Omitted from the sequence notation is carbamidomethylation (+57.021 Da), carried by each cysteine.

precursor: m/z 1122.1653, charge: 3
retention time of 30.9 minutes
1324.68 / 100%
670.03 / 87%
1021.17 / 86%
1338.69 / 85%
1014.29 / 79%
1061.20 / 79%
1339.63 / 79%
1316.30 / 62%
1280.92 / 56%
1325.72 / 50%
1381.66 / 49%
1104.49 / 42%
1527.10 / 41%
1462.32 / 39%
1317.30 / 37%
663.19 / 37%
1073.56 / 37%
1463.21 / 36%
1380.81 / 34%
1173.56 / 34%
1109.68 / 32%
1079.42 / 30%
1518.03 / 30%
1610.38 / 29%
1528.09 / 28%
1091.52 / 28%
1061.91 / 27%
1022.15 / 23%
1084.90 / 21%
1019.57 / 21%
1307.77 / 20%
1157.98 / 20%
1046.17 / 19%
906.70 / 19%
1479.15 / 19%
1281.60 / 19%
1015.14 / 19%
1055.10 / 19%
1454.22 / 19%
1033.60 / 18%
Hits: none found

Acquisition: Species sampled: Staphylococcus aureus. Sample conditions: genotype: wild type; treatment: albumin bait; extract: albumin pull-down. For digestion, trypsin was used. Data were collected with CID fragmentation on LTQ Orbitrap Elite. MS2 resolution: low (0.5 m/z tolerance).